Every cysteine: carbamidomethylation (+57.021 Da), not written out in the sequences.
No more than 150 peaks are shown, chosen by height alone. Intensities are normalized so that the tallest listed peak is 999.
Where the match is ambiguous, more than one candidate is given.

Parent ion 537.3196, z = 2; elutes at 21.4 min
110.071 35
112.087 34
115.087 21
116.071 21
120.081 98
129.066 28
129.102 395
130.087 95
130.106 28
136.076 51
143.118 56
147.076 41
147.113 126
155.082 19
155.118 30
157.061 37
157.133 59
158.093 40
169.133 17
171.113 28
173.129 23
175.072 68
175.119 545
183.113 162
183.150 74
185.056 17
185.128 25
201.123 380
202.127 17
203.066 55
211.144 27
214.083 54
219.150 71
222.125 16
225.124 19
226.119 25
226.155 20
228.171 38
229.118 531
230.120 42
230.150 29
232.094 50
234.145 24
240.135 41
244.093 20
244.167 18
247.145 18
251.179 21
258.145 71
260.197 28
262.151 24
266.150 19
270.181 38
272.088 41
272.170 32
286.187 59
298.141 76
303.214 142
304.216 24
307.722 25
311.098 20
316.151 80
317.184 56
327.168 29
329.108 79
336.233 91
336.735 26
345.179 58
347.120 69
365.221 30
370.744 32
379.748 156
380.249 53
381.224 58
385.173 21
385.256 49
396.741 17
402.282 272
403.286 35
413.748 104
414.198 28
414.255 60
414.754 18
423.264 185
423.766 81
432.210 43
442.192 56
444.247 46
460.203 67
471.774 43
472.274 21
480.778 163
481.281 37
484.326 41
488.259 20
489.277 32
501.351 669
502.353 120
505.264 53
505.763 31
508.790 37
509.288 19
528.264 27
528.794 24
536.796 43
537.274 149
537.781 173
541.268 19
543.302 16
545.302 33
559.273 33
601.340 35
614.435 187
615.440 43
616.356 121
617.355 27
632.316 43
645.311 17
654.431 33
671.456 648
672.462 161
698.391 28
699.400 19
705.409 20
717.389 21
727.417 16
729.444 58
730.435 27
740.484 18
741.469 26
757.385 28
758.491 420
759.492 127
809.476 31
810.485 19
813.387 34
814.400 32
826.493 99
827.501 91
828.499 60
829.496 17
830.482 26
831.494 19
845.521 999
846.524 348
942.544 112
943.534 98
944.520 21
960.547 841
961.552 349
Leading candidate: IDSSGIVVKR
Confidence: confident, 99%
PTMs: none; Chemical formula: C46H84N14O15; Calculated mass: 1072.6241 Da; Intensity explained: 70%; Bond coverage: 9 of 9; Neutral mass: 1072.625 Da; Residues the ladder does not order: none
Fragment matches:
ion	m/z
y8	845.521
y9	960.547
y4	501.351
y6	671.456
y1	175.119
b2	229.118
y7	758.491
a2	201.123
y9 M+1	961.552
y8 M+1	846.524
y3	402.282
y5	614.435
y8++	423.264
y9++	480.778
y6 M+1	672.462
y7++	379.748
y2	303.214
y7 M+1	759.492
y4 M+1	502.353
y9-H2O	942.544
y6++	336.233
y8++ M+1	423.766
b3	316.151
b3-H2O	298.141
int(SGI)	258.145
int(DSSG)	347.120
int(SS)	175.072
b5	460.203
y8-H2O++	414.255
y2-NH3	286.187
int(SSGI)	345.179
b5-H2O	442.192
int(GI-CO)	143.118
int(DS)	203.066
int(SSG-H2O)	214.083
y7++ M+1	380.249
int(SSG)	232.094
y3-NH3	385.256
y9-H2O++	471.774
a5	432.210
y5 M+1	615.440
b2 M+1	230.120
int(SGI-H2O)	240.135
int(SS-CO)	147.076
y4-NH3	484.326
y1-NH3	158.093
int(GIV)	270.181
int(VK)	228.171
int(SS-H2O)	157.061
y9++ M+1	481.281
y3 M+1	403.286
Imm-R-NH3	112.087
y6-NH3	654.431
y7-H2O++	370.744
int(GI)	171.113
y7-NH3	741.469
y6++ M+1	336.735
y5++	307.722
y2 M+1	304.216
b4-H2O	385.173
y9-H2O++ M+1	472.274
y8-H2O++ M+1	414.754
y7-H2O	740.484
a2 M+1	202.127
int(DS-H2O)	185.056

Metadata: Sample conditions: run type: standard. Fragmentation type: HCD. The sample consists of synthetic peptides.